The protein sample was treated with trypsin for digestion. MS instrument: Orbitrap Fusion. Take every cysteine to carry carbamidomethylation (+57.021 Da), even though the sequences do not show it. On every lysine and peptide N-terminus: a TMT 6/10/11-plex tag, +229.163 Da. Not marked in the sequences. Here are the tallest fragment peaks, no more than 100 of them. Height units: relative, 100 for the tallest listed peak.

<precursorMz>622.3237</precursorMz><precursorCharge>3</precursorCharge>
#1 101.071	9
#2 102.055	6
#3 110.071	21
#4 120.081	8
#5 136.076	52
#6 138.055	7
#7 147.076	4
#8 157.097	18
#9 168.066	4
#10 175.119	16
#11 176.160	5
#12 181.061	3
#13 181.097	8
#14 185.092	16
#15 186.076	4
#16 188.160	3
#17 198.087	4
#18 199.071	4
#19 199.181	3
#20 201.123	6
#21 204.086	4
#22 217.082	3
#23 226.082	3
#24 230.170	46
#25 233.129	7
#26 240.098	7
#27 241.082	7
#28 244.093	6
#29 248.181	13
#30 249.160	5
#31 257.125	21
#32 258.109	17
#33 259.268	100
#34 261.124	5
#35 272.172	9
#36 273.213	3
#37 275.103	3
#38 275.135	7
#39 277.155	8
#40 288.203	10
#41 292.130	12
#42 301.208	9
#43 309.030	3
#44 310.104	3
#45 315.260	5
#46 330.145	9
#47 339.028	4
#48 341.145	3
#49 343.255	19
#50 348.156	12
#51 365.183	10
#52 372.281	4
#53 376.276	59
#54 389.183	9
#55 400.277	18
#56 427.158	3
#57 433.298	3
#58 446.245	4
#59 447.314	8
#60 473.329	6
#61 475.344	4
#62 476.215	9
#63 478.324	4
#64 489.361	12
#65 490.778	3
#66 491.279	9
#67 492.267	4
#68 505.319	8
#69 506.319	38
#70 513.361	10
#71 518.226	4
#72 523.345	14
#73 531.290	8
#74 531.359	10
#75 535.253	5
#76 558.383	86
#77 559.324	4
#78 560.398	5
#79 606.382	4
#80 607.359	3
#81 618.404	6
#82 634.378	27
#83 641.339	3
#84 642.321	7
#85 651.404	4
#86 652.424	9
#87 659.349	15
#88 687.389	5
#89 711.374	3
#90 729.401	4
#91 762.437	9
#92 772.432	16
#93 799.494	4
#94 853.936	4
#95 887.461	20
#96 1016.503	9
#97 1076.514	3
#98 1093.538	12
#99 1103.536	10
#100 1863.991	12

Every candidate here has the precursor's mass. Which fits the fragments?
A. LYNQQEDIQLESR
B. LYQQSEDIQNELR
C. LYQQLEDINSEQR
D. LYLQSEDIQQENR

Pick B, LYQQSEDIQNELR. Per candidate, the matched b and y ions number 3 for A, 13 for B, 6 for C and 3 for D.

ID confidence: secure
Explained peaks:
136.076: imm Y
230.170: tag ion
506.319: b2
634.378: b3
887.461: y7
343.255: b1
175.119: y1
772.432: y6
659.349: y5
1093.538: b7
288.203: y2
1103.536: y9
762.437: b4
1016.503: y8
101.071: imm Q
531.290: y4
642.321: y5-NH3
102.055: imm E
315.260: a1
606.382: a3
478.324: a2
1076.514: b7-NH3
641.339: y5-H2O